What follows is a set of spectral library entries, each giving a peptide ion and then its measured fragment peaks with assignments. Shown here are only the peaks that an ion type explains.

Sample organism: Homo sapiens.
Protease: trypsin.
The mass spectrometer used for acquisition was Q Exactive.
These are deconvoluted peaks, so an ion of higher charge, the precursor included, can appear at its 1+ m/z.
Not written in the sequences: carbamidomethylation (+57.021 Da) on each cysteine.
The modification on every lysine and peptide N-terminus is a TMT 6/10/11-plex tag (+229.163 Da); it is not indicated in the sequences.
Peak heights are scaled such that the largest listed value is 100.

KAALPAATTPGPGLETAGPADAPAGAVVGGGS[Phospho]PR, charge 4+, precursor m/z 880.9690
155.081 15 int. PG
226.118 15 int. AGP
230.170 15 whole tag
272.171 42 y2
284.123 20 int. PAD
297.155 11 int. AGPA
309.155 19 int. PGPG
341.144 16 int. GPAD
365.253 13 b3^2+
512.255 13 y6-H3PO4
551.281 24 int. PGPGLE
587.427 9 b1
610.232 11 y6
611.325 9 y7-H3PO4
709.302 9 y7
729.499 18 b3
842.583 66 b4
936.427 9 y10
1006.543 61 y12-H3PO4
1010.672 24 b6
1077.575 22 y13-H3PO4
1081.712 47 b7
1104.516 43 y12
1164.749 41 b8-H2O
1182.759 55 b8
1265.795 73 b9-H2O
1283.805 100 b9
1360.697 11 y16-H3PO4
1417.714 14 y17-H3PO4
1437.880 31 b11
1591.955 19 b13
Posterior probability: 0.99

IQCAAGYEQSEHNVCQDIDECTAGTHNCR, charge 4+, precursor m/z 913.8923
110.071 57 imm(H)
133.043 24 imm(C(cam))
136.075 39 imm(Y)
230.170 30 whole tag
252.109 34 int. HN
315.259 16 a1
335.149 16 y2
343.253 32 b1
404.123 19 int. CQD
432.165 14 y3-NH3
449.192 37 y3
471.312 36 b2
586.250 49 y4
603.349 15 a3
631.342 40 b3
674.383 17 a4
687.298 18 y5
702.379 64 b4
744.319 81 y6
773.416 60 b5
815.356 67 y7
830.437 100 b6
916.403 47 y8
965.505 17 a7
993.500 44 b7
1076.434 32 y9
1122.544 46 b8
1205.475 23 y10
1250.601 21 b9
1320.503 20 y11
1337.633 19 b10
1466.677 42 b11
1575.744 14 a12
1603.735 35 b12
1689.788 17 a13
1717.776 72 b13
1816.844 26 b14
2219.961 28 b17
Posterior probability: 0.99

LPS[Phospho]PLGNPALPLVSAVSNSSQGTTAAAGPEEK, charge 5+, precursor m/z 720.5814
155.081 6 int. GP
169.097 11 int. PA
183.149 11 int. PL-CO
211.144 17 int. PL
230.170 10 whole tag
282.181 6 int. PAL
310.212 9 int. PLV
343.254 18 b1
376.275 32 y1
379.233 10 int. PALP
468.281 6 int. PLVSA
505.317 35 y2
509.328 30 b3-H3PO4
567.349 8 int. PLVSAV
606.380 22 b4-H3PO4
616.349 10 y3-H2O
634.360 29 y3
713.404 5 y4-H2O
731.411 100 y4
776.485 12 b6-H3PO4
788.434 94 y5
817.440 14 b5
859.470 39 y6
874.460 6 b6
890.528 52 b7-H3PO4
930.509 21 y7
987.582 7 b8-H3PO4
988.505 49 b7
1001.548 9 y8
1058.618 13 b9-H3PO4
1085.560 11 b8
1139.568 11 b9-NH3
1156.595 15 b9
1171.702 15 b10-H3PO4
1269.678 25 b10
Posterior probability: 0.99